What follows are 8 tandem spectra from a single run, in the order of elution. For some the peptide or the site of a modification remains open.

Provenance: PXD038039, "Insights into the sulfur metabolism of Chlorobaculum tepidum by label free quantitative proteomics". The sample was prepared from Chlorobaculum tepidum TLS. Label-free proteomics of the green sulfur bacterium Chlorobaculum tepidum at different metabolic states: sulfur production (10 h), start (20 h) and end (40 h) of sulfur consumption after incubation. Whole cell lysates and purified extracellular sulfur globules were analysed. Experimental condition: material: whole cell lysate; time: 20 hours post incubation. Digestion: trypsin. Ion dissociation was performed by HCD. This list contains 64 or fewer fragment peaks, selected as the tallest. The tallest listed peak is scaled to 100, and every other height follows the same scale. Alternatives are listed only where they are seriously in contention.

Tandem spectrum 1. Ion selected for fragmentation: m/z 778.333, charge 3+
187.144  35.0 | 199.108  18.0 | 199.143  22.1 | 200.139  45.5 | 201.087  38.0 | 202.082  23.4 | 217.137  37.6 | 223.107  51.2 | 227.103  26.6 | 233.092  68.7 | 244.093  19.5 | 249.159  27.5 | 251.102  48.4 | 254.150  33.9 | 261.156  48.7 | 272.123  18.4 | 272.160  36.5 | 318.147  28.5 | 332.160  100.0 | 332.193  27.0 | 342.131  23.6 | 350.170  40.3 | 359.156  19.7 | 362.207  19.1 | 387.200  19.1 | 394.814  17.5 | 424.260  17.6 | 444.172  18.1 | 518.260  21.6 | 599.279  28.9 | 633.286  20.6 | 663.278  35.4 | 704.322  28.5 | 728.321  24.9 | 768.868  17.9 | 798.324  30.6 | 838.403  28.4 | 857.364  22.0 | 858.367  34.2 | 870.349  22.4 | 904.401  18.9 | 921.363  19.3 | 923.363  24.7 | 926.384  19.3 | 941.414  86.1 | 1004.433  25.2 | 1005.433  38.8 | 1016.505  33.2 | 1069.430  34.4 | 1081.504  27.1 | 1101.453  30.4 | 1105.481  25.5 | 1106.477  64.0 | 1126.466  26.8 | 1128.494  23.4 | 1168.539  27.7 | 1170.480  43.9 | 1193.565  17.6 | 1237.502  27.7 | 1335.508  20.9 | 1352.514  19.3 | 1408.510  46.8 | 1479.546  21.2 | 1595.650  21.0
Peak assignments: 223.107 (a2); 233.092 (b2-H2O); 251.102 (b2); 261.156 (y2); 272.123 (int(AEA)); 318.147 (int(SVM)); 332.160 (b3-H2O); 332.193 (y3); 342.131 (int(PED)); 350.170 (b3); 444.172 (int(EDQA)); 518.260 (y5); 633.286 (y6); 704.322 (y7); 798.324 (y15²⁺); 870.349 (y17²⁺); 926.384 (y9); 1126.466 (y11); 1237.502 (y12-NH3); 1352.514 (y13-NH3); 1595.650 (y15)
Possible identities:
1) YSVMLGSPEDQAEAEADADAKN, carrying a sodium ion in place of a proton (+21.982 Da) at an undetermined site - good
Precursor neutral mass: 2331.977 Da

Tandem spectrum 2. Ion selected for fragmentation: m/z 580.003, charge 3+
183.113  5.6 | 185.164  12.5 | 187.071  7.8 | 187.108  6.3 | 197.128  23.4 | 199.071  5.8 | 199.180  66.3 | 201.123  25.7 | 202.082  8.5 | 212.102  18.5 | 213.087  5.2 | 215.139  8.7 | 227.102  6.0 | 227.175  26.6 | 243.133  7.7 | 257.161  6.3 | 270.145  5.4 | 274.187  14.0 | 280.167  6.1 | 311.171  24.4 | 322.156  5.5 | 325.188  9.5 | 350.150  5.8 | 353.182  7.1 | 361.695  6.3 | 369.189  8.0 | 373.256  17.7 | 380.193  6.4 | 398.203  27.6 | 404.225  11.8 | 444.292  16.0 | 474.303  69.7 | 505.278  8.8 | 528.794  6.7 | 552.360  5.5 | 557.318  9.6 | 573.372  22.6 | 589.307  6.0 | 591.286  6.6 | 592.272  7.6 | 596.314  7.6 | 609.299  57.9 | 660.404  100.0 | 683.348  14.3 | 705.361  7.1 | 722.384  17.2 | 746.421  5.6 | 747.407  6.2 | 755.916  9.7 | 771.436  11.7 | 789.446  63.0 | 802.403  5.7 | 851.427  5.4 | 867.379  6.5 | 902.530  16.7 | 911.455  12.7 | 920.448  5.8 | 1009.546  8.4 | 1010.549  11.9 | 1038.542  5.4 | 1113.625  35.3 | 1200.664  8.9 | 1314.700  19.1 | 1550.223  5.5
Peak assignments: 183.113 (int(VT-H2O)); 187.108 (int(SV)); 197.128 (int(PV)); 199.180 (a2); 201.123 (int(VT)); 202.082 (int(NS)); 212.102 (int(PN)); 215.139 (int(IE-CO)); 227.175 (b2); 243.133 (int(IE)); 257.161 (y2-NH3); 274.187 (y2); 311.171 (int(PVN)); 325.188 (int(PNI)); 373.256 (y3); 398.203 (int(PVNS)); 474.303 (y4); 557.318 (y10²⁺); 573.372 (y5); 609.299 (int(PVNSPN)); 660.404 (y6); 747.407 (y14-NH3²⁺); 755.916 (y14²⁺); 771.436 (y7-H2O); 789.446 (y7); 902.530 (y8); 1113.625 (y10); 1200.664 (y11); 1314.700 (y12)
Possible identities:
1) IIPVNSPNIESVTVVR isolated at M+1 - firm
Molecular formula: C77H133N21O24; Bonds covered: 11 of 15; Precursor neutral mass: 1736.987 Da (M+1 peak)

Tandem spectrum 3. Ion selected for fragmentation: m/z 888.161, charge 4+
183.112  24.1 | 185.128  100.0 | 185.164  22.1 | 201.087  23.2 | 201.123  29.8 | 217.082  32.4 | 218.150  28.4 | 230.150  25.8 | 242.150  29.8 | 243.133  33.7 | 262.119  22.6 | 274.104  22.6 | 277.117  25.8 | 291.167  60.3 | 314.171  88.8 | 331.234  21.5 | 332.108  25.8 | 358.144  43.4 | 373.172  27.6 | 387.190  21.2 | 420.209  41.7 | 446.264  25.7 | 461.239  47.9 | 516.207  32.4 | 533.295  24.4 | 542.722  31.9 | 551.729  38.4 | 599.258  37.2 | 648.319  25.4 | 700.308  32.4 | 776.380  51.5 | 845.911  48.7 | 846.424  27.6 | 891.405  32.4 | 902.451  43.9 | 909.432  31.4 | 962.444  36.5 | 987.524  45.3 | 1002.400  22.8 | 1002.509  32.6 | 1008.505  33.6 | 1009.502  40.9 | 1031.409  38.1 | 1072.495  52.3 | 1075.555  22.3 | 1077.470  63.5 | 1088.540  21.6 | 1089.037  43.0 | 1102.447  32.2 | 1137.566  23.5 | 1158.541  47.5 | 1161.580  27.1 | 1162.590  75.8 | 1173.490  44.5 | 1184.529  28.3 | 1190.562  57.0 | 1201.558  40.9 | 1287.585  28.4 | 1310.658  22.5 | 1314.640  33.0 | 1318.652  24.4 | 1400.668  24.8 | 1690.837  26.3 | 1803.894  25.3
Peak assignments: 274.104 (int(GDT)); 291.167 (y3); 332.108 (int(SED)); 373.172 (int(GDTV)); 387.190 (int(IEGS)); 420.209 (y4); 516.207 (b10²⁺); 533.295 (y5); 542.722 (b11-H2O²⁺); 551.729 (b11²⁺); 599.258 (b6); 648.319 (y6); 700.308 (b7); 776.380 (y8); 845.911 (y17²⁺); 891.405 (y9); 902.451 (y18²⁺); 962.444 (y10); 1002.509 (y20²⁺); 1031.409 (b10); 1077.470 (y11); 1088.540 (y22²⁺); 1089.037 (y22²⁺+i); 1102.447 (b11); 1173.490 (b12); 1190.562 (y12); 1318.652 (y13); 1803.894 (y18)
Possible identities:
1) GHGTM[Oxidation]VTSEDAAAEGDTVIGDVTKLDADGADIEGSK isolated at M+1 - firm
Molecular formula: C144H234N40O62S; Bonds covered: 19 of 35; Precursor neutral mass: 3548.615 Da (M+1 peak)

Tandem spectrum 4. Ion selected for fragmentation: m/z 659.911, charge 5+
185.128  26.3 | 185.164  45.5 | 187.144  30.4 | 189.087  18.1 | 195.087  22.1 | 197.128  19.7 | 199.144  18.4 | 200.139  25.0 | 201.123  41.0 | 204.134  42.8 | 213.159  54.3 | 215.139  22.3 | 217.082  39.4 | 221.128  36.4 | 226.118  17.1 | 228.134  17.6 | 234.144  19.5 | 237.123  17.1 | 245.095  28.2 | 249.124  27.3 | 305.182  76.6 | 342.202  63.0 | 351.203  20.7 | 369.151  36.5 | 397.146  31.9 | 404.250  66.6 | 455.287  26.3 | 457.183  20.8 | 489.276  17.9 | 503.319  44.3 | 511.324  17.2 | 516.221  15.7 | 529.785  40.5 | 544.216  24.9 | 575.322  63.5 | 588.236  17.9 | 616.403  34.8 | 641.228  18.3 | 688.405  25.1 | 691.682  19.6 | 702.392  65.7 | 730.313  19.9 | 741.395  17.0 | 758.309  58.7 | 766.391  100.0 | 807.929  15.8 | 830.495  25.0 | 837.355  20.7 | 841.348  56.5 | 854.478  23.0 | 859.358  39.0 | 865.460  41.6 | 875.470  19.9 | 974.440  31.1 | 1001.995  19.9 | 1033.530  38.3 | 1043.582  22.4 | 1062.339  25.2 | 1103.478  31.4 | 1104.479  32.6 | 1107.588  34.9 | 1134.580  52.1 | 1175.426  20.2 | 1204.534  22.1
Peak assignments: 204.134 (y2); 305.182 (y3); 369.151 (a4); 397.146 (b4); 404.250 (y4); 457.183 (int(DGHF)); 503.319 (y5); 516.221 (a5); 544.216 (b5); 616.403 (y6); 641.228 (b6-H2O); 691.682 (y19³⁺); 730.313 (b20³⁺); 758.309 (b7); 807.929 (y14²⁺); 830.495 (y8); 841.348 (b8-H2O); 859.358 (b8)
Possible identities:
1) SDGHFDVTFTDANGSEHKENFEDVLVVTGK isolated at M+1 - good
Molecular formula: C143H212N38O52; Bonds covered: 13 of 29; Precursor neutral mass: 3294.519 Da (M+1 peak)

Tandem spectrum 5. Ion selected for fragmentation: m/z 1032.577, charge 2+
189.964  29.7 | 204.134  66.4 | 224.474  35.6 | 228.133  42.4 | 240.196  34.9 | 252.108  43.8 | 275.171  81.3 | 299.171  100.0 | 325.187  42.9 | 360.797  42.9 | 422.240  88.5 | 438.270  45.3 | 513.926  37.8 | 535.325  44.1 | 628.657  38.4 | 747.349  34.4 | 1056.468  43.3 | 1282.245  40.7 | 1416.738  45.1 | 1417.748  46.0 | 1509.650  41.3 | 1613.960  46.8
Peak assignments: 204.134 (y2); 228.133 (b2); 275.171 (y3); 299.171 (b3); 325.187 (int(PVQ)); 422.240 (y4); 438.270 (int(PVQI)); 535.325 (y5)
Possible identities:
1) LNAIVNHPTMPVQIIFAGK isolated at M+1 - fair
2) LNAIVN[Deamidated]HPTMPVQIIFAGK - speculative
Precursor neutral mass: 2063.139 Da (M+1 peak)

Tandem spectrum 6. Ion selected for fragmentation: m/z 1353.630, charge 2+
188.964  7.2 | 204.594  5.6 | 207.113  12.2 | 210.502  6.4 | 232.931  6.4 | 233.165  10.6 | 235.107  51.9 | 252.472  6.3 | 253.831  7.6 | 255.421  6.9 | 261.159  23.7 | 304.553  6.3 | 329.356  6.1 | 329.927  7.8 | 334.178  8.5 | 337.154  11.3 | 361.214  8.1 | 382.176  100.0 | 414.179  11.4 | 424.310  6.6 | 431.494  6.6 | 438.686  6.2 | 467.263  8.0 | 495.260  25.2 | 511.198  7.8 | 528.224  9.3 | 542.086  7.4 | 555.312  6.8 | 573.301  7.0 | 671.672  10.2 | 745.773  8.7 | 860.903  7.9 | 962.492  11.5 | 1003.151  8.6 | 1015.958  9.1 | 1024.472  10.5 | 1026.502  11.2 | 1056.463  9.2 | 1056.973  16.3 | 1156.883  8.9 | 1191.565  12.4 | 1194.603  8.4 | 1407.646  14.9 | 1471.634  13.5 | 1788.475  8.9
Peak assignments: 207.113 (a2); 233.165 (int(FI-CO)); 235.107 (b2); 261.159 (int(FI)); 382.176 (b3); 414.179 (int(PGMQ)); 467.263 (a4); 495.260 (b4); 528.224 (int(PGMQN)); 573.301 (y5-CH4SO); 962.492 (y8-CH4SO); 1024.472 (y18-CH4SO²⁺); 1056.463 (y18²⁺); 1056.973 (y18²⁺+i); 1191.565 (y10-CH4SO); 1407.646 (y12-CH4SO); 1471.634 (y12)
Possible identities:
1) SFFIVPGMQNLSENDLEFM[Oxidation]EVSR isolated at M+1 - tentative
2) SFFIVPGMQN[Deamidated]LSENDLEFM[Oxidation]EVSR - speculative
3) SFFIVPGMQ[Deamidated]NLSENDLEFM[Oxidation]EVSR - speculative
Precursor neutral mass: 2705.245 Da (M+1 peak)

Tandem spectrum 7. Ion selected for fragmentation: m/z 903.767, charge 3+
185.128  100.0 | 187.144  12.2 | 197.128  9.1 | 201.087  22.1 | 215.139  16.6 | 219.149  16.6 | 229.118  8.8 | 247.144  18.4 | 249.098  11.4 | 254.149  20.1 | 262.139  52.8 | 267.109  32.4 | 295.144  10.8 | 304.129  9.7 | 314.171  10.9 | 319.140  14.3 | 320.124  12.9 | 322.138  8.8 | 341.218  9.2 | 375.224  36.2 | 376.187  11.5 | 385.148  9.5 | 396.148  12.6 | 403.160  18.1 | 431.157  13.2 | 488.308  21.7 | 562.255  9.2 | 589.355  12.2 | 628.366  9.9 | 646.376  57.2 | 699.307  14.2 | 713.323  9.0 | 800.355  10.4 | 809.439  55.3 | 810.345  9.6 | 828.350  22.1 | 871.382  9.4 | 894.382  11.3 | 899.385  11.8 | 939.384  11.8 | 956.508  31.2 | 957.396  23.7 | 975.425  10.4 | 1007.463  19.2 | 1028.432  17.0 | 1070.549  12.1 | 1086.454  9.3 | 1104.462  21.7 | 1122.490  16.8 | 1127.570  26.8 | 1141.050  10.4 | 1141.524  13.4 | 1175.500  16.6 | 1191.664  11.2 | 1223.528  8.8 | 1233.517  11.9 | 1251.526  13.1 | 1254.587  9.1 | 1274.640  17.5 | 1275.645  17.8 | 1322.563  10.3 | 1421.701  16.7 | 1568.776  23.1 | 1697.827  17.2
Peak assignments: 185.128 (b2); 187.144 (int(TL-CO)); 197.128 (int(TL-H2O)); 201.087 (int(AE)); 215.139 (int(TL)); 229.118 (int(LD)); 249.098 (int(EH-H2O)); 262.139 (y2); 267.109 (int(EH)); 295.144 (int(FF)); 304.129 (int(YGT-H2O)); 314.171 (b3); 319.140 (int(FGN)); 320.124 (int(N[Deamidated]GF)); 322.138 (int(YGT)); 375.224 (y3); 396.148 (int(EHE)); 488.308 (y4); 562.255 (b10-H2O²⁺); 589.355 (y5); 628.366 (y6-H2O); 646.376 (y6); 809.439 (y7); 956.508 (y8); 1070.549 (y9); 1127.570 (y10); 1141.050 (y19²⁺); 1141.524 (b10); 1274.640 (y11); 1275.645 (y11+i); 1421.701 (y12); 1568.776 (y13); 1697.827 (y14)
Possible identities:
1) IAEN[Deamidated]GFIEHEFFFGNFYGTLLDK - firm
Molecular formula: C130H177N27O37; Bonds covered: 16 of 22; Precursor neutral mass: 2708.279 Da

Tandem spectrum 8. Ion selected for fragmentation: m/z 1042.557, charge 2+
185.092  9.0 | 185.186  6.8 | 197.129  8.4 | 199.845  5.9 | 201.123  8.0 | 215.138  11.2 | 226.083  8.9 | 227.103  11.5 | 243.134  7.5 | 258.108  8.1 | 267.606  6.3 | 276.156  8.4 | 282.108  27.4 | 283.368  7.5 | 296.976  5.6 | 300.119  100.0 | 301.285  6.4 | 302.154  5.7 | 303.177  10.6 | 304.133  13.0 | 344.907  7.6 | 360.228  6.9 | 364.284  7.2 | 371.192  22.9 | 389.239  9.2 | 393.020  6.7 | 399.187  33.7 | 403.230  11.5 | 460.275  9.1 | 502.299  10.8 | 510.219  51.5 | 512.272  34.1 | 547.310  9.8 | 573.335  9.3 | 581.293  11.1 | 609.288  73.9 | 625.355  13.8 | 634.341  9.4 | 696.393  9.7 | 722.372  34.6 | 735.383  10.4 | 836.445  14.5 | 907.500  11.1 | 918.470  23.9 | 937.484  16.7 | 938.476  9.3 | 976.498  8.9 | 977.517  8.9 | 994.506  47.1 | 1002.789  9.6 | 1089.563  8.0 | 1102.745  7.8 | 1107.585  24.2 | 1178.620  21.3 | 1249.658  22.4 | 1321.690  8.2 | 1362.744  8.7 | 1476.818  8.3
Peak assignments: 185.092 (int(PS)); 197.129 (int(VP)); 215.138 (int(LE-CO)); 243.134 (int(LE)); 276.156 (y2); 282.108 (int(PSD-H2O)); 300.119 (int(PSD)); 389.239 (y3); 399.187 (int(VPSD)); 460.275 (y4); 510.219 (b5); 512.272 (int(PSDVL)); 547.310 (y5); 581.293 (a6); 609.288 (b6); 625.355 (int(PSDVLI)); 634.341 (y6); 722.372 (b7); 735.383 (y7); 836.445 (y8); 937.484 (y9); 976.498 (y10-H2O); 994.506 (y10); 1107.585 (y11); 1178.620 (y12); 1249.658 (y13); 1362.744 (y14)
Possible identities:
1) [Glu->pyro-Glu]-EVPSDVLIAAIGTTTSSALEK - fair
Precursor neutral mass: 2083.099 Da